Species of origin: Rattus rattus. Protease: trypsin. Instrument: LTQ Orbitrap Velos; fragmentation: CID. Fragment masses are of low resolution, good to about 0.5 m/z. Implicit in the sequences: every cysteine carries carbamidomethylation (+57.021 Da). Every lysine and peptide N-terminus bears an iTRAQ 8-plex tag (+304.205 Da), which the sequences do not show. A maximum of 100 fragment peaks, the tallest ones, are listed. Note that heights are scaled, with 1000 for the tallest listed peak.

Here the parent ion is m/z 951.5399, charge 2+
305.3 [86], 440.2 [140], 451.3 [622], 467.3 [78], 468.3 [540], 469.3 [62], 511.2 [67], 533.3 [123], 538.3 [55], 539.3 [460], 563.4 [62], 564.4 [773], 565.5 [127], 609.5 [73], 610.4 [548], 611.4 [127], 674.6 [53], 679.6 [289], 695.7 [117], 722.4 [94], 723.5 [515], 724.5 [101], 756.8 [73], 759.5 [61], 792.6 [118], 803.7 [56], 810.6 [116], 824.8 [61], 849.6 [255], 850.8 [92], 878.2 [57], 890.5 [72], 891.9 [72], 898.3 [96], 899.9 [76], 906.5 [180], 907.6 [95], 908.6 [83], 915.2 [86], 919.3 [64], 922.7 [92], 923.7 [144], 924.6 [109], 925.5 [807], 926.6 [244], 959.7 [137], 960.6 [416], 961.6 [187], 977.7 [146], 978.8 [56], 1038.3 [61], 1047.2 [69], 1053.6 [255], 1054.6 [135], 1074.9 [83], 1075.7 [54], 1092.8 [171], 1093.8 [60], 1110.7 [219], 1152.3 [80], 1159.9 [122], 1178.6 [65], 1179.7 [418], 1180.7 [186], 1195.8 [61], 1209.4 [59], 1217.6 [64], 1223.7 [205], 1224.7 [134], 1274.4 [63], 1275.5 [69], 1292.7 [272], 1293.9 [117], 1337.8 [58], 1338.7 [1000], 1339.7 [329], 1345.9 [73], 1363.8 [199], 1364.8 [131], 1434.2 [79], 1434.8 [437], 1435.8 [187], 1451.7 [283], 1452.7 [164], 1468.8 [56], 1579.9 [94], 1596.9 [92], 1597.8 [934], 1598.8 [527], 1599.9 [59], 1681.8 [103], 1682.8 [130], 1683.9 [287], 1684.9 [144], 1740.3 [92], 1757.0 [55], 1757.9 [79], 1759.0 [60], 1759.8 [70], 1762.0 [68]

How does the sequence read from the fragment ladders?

The precursor m/z of 951.5399 at charge 2+ translates to a neutral mass of 1901.065 Da.

y ions, from the C-terminus, starting at water plus a proton (19.018):
y1 451.3: +432.3 = K(+304.21)
y2 564.4: +113.1 = L/I
y3 679.6: +115.2 = D
y4 792.6: +113.0 = L/I
y5 849.6: +57.0 = G
y6 977.7: +128.1 = Q
y8 1179.7: +202.0 = a mass that would fit A + M, or D + S, or T + T
y9 1292.7: +113.0 = L/I
y10 1363.8: +71.1 = A
y11 1434.8: +71.0 = A
The last y ion falls 467.3 short of MH+, which corresponds to Y with the terminal +304.21

b ladder from the N-terminus, baseline proton = 1.007:
b1 468.3: +467.3 = Y with the terminal +304.21
b2 539.3: +71.0 = A
b3 610.4: +71.1 = A
b4 723.5: +113.1 = L/I
b5 810.6: +87.1 = S
b6 925.5: +114.9 = D
b7 1053.6: +128.1 = Q
b8 1110.7: +57.1 = G
b9 1223.7: +113.0 = L/I
b10 1338.7: +115.0 = D
b11 1451.7: +113.0 = L/I
How far from the last b ion to MH+ minus water? 432.4 = K(+304.21)

The peptide YAALSDQGLDIK is the match, with a theoretical mass of 1901.072 Da. The ladders do not distinguish L from I.

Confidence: confident
Peak assignments: a1 at 440.2; y1 at 451.3; b1 at 468.3; b1 isotope at 469.3; a2 at 511.2; b2 at 539.3; y2 at 564.4; y2 isotope at 565.5; b3 at 610.4; b3 isotope at 611.4; y3 at 679.6; b4 at 723.5; b4 isotope at 724.5; y4 at 792.6; b5 at 810.6; y5 at 849.6; y5 isotope at 850.8; b6 at 925.5; b6 isotope at 926.6; y6-H2O at 959.7; y6 at 977.7; y6 isotope at 978.8; b7 at 1053.6; b7 isotope at 1054.6; b8 at 1110.7; y8 at 1179.7; y8 isotope at 1180.7; b9 at 1223.7; b9 isotope at 1224.7; y9 at 1292.7; y9 isotope at 1293.9; b10 at 1338.7; b10 isotope at 1339.7; y10-H2O at 1345.9; y10 at 1363.8; y10 isotope at 1364.8; y11 at 1434.8; y11 isotope at 1435.8; b11 at 1451.7; b11 isotope at 1452.7